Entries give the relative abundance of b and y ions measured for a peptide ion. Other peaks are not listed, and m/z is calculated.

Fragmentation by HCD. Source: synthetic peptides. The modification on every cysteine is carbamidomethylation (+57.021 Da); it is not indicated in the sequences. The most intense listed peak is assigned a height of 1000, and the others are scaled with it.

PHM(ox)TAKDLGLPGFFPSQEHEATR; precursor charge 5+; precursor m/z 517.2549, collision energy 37
1080.5507 : 24 (b10)
1054.4912 : 204 (y9)
967.4666 : 56 (b9)
957.4385 : 281 (y8)
870.4064 : 142 (y7)
797.3610 : 26 (b7)
742.3478 : 262 (y6)
691.3503 : 57 (b13++)
617.8161 : 74 (b12++)
614.3065 : 93 (b17+++)
613.3052 : 405 (y5)
601.2834 : 150 (y10++)
554.2391 : 74 (b5)
540.7789 : 183 (b10++)
527.7493 : 1000 (y9++)
501.5723 : 32 (y13+++)
483.2020 : 40 (b4)
479.2229 : 438 (y8++)
476.2463 : 272 (y4)
455.7262 : 38 (b8++)
435.7068 : 63 (y7++)
412.2131 : 15 (b12+++)
399.1842 : 64 (b7++)
382.1544 : 98 (b3)
371.6776 : 19 (y6++)
352.1686 : 144 (y9+++)
347.2037 : 205 (y3)
307.1562 : 121 (y5++)
276.1666 : 57 (y2)
235.1190 : 396 (b2)
175.1190 : 182 (y1)

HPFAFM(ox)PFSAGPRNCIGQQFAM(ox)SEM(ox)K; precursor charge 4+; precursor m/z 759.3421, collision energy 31
1080.4988 : 117 (b19++)
1022.4559 : 213 (y18++)
1016.4695 : 268 (b18++)
1003.4223 : 196 (y8)
991.4495 : 203 (b8)
978.9399 : 132 (y17++)
952.4402 : 175 (b17++)
943.4213 : 211 (y16++)
923.9294 : 183 (b16++)
875.3638 : 402 (y7)
867.3874 : 227 (b15++)
747.3283 : 1000 (b6)
728.2953 : 436 (y6)
657.2582 : 213 (y5)
629.2833 : 66 (y16+++)
610.2761 : 74 (y15+++)
600.2929 : 784 (b5)
539.7444 : 99 (b9++)
510.2228 : 197 (y4)
496.2284 : 80 (b8++)
453.2245 : 151 (b4)
438.1855 : 58 (y7++)
423.1908 : 93 (y3)
374.1678 : 814 (b6++)
364.6513 : 56 (y6++)
300.6501 : 59 (b5++)
294.1482 : 215 (y2)
235.1190 : 593 (b2)
212.0990 : 74 (y3++)
147.1128 : 264 (y1)

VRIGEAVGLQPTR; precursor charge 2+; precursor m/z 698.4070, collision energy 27
1221.6949 : 272 (b12)
1140.6372 : 877 (y11)
1027.5531 : 292 (y10)
1023.5945 : 1000 (b10)
841.4890 : 811 (y8)
671.3835 : 251 (y6)
555.3250 : 617 (b5)
373.2194 : 587 (y3)
256.1768 : 189 (b2)
175.1190 : 861 (y1)

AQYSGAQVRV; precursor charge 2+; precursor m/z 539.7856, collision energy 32
507.2198 : 35 (b5)
501.3144 : 142 (y4)
373.2558 : 80 (y3)
363.1663 : 67 (b3)
274.1874 : 109 (y2)
200.1030 : 1000 (b2)
118.0863 : 11 (y1)

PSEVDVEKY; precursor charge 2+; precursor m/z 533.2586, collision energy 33
968.4571 : 779 (y8)
884.4360 : 48 (b8)
881.4251 : 285 (y7)
756.3410 : 166 (b7)
752.3825 : 245 (y6)
653.3141 : 288 (y5)
627.2985 : 195 (b6)
538.2871 : 255 (y4)
528.2300 : 987 (b5)
442.7216 : 17 (b8++)
439.2187 : 373 (y3)
413.2031 : 330 (b4)
314.1347 : 695 (b3)
310.1761 : 1000 (y2)
185.0921 : 532 (b2)
182.0812 : 331 (y1)

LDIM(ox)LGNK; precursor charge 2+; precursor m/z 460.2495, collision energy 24
806.4077 : 1000 (y7)
691.3807 : 989 (y6)
602.3218 : 79 (b5)
578.2966 : 524 (y5)
489.2378 : 171 (b4)
431.2613 : 329 (y4)
403.7075 : 34 (y7++)
346.1940 : 513 (y6++)
342.2024 : 95 (b3)
318.1772 : 215 (y3)
261.1557 : 80 (y2)
229.1183 : 738 (b2)
147.1128 : 166 (y1)

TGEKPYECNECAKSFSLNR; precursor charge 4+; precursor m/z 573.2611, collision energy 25
937.9116 : 204 (y15++)
807.8536 : 91 (y13++)
805.3727 : 232 (b7)
743.3323 : 575 (y12++)
730.3298 : 1000 (y18+++)
723.3784 : 202 (y6)
711.3227 : 417 (y17+++)
705.9752 : 134 (b18+++)
676.3301 : 149 (b6)
668.3085 : 176 (y16+++)
663.3170 : 577 (y11++)
636.3464 : 80 (y5)
625.6102 : 160 (y15+++)
606.2955 : 323 (y10++)
604.7480 : 67 (b10++)
541.7742 : 366 (y9++)
540.2267 : 44 (b9++)
495.8906 : 182 (y12+++)
489.2780 : 176 (y4)
483.2053 : 83 (b8++)
416.2140 : 48 (b4)
403.1900 : 180 (b7++)
402.2459 : 51 (y3)
288.1190 : 65 (b3)
175.1190 : 43 (y1)
159.0764 : 283 (b2)

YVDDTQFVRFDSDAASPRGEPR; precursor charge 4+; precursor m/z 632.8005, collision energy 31
789.0438 : 191 (y21+++)
756.0209 : 1000 (y20+++)
717.6786 : 122 (y19+++)
702.8287 : 13 (y13++)
679.3363 : 155 (y18+++)
645.6537 : 31 (y17+++)
629.2946 : 9 (y12++)
602.9676 : 27 (y16+++)
594.2406 : 3 (b5)
571.7811 : 51 (y11++)
562.7722 : 2 (b9++)
553.9448 : 11 (y15+++)
528.2651 : 4 (y10++)
520.9219 : 15 (y14+++)
493.1929 : 6 (b4)
470.7516 : 207 (y9++)
458.2358 : 5 (y4)
435.2330 : 3 (y8++)
399.7145 : 4 (y7++)
378.1660 : 19 (b3)
356.1985 : 6 (y6++)
272.1717 : 475 (y2)
263.1390 : 119 (b2)
175.1190 : 23 (y1)

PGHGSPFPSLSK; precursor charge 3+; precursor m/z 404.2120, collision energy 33
680.3151 : 65 (b7)
678.3821 : 77 (y6)
533.2466 : 87 (b6)
531.3137 : 1000 (y5)
436.1939 : 566 (b5)
434.2609 : 327 (y4)
388.2211 : 25 (y7++)
349.1619 : 47 (b4)
347.2289 : 190 (y3)
292.1404 : 81 (b3)
267.1270 : 329 (b6++)
266.1605 : 301 (y5++)
234.1448 : 339 (y2)
218.6006 : 134 (b5++)
175.0846 : 16 (b4++)
155.0815 : 16 (b2)
147.1128 : 145 (y1)
146.5739 : 28 (b3++)

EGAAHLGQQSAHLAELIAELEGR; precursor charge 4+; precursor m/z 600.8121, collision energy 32
1187.5552 : 19 (b12)
1050.4963 : 37 (b11)
1036.5479 : 26 (y19++)
963.9871 : 39 (b19++)
899.4658 : 58 (b18++)
863.9472 : 139 (b17++)
807.4052 : 642 (b16++)
787.4308 : 73 (y7)
764.3686 : 14 (b8)
750.8631 : 1000 (b15++)
686.3419 : 183 (b14++)
674.3468 : 908 (y6)
650.8233 : 136 (b13++)
636.3100 : 17 (b7)
603.3097 : 504 (y5)
594.2812 : 149 (b12++)
579.2885 : 62 (b6)
500.9112 : 14 (b15+++)
474.2671 : 520 (y4)
466.2045 : 39 (b5)
394.2191 : 14 (y7++)
361.1830 : 308 (y3)
337.6770 : 37 (y6++)
302.1585 : 12 (y5++)
290.1479 : 17 (b6++)
237.6372 : 36 (y4++)
232.1404 : 246 (y2)
187.0713 : 9 (b2)
175.1190 : 51 (y1)

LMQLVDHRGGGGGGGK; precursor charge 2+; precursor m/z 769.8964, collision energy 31
1294.6610 : 164 (y14)
1166.6025 : 357 (y13)
1053.5184 : 403 (y12)
954.4500 : 697 (y11)
839.4231 : 1000 (y10)
713.3544 : 441 (y15++)
647.8342 : 531 (y14++)
486.2745 : 152 (b4)
420.2152 : 123 (y10++)
373.1904 : 666 (b3)
147.1128 : 489 (y1)